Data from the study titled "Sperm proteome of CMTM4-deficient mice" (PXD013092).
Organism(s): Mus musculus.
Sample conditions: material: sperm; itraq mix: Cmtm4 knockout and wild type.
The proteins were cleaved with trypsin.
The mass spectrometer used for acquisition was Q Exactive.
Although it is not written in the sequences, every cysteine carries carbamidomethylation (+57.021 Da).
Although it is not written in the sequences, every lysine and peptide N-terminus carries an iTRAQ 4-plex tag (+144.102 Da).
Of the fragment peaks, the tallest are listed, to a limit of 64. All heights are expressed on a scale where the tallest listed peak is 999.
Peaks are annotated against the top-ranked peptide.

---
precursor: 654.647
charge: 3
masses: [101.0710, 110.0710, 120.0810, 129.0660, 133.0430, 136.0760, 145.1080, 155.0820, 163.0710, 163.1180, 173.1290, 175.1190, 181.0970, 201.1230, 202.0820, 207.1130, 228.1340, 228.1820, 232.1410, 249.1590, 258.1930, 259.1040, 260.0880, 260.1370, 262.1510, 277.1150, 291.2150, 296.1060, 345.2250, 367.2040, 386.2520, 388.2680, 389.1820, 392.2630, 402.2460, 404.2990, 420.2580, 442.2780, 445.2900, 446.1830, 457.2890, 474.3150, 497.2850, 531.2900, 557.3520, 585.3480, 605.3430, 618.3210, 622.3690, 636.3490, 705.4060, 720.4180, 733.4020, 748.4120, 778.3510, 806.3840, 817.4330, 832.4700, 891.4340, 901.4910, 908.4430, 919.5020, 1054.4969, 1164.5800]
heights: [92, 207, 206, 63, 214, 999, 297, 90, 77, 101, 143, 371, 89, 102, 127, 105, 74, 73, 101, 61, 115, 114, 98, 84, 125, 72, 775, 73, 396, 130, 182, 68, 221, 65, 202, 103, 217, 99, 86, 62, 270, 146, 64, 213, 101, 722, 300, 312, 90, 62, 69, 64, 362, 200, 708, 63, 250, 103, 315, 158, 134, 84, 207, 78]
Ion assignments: 175.1190 y1+; 402.2460 y3+; 531.2900 y4+; 618.3210 y5+; 778.3510 y6+; 891.4340 y7+; 1054.4969 y8+; 258.1930 b1+; 386.2520 b2+; 457.2890 b3+; 585.3480 b4+; 748.4120 b5+; 908.4430 b6+; 557.3520 a4+; 720.4180 a5+; 228.1340 int. NI; 101.0710 Q immonium; 133.0430 C(cam) immonium; 136.0760 Y immonium; 145.1080 intact tag
Possible peptides:
1. LQAQYCYLCSENIR - 99%
Chemical formula: C81[13C]3H132N23[15N]O26S2 | Theoretical neutral mass: 1960.9257 Da | Intensity explained: 48% | Bond coverage: 12 of 13 | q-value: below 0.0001 | Protein: Leucine-rich repeat-containing protein 34 (Lrrc34, Q9DAM1) | Location: 4-17